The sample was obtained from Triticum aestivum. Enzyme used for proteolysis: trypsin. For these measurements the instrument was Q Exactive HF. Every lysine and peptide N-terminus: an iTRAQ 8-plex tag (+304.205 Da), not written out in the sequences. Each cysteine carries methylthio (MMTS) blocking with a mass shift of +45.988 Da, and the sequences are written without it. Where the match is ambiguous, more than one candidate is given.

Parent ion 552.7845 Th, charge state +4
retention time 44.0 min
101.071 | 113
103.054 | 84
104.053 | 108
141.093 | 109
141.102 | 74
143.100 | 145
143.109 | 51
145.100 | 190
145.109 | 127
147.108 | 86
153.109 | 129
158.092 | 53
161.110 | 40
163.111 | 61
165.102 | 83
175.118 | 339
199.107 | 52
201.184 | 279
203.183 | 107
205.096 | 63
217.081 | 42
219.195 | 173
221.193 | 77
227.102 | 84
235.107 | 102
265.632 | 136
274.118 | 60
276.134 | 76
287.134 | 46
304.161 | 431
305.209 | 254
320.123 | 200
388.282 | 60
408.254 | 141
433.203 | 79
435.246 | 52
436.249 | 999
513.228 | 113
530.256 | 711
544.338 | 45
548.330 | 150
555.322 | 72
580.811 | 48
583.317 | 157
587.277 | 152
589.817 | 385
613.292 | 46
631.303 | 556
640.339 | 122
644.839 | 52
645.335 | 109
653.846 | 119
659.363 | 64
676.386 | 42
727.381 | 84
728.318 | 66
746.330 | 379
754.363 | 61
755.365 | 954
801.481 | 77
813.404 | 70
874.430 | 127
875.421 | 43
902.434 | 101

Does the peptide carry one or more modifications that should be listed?
Nope.

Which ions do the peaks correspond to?
y1 +R = 175.118, y2 +E = 304.161, y3 +E = 433.203, y4 +P = 530.256, y4++ = 265.632, y5 +T = 631.303, y6 +D = 746.330, y7++ +K = 589.817, y8++ +Q = 653.846, y9++ +F = 727.381, y11++ +GD = 813.404, b1 +M = 436.249, b2 +F = 583.317, b3 +G = 640.339, b4 +D = 755.365, b5 +F = 902.434, y1-NH3 = 158.092, y2-NH3 = 287.134, y4-NH3 = 513.228, y5-H2O = 613.292, y6-H2O = 728.318, y7-H2O++ = 580.811, y8-H2O++ = 644.839, y8-NH3++ = 645.335, a1 = 408.254, a2 = 555.322, internal-TP = 199.107, internal-FG = 205.096, internal-DT = 217.081, internal-PE = 227.102, internal-FQ = 276.134, internal-FGD = 320.123, internal-KD = 548.330, internal-QKD = 676.386, imm. Q = 101.071, imm. M = 104.053, intact tag = 305.209

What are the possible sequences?
MFGDFQKDTPEER
Estimated confidence: confident

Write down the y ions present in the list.
y1, y2, y3, y4, y5, y6, y7, y8, y9 and y11.

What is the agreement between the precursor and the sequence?
-2.4 ppm, based on a calculated m/z of 552.7858.

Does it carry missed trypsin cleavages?
1 missed: after K7.

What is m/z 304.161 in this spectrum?
That's y2 at m/z 304.161, in other words the last 2 residues (ER), charge 1+.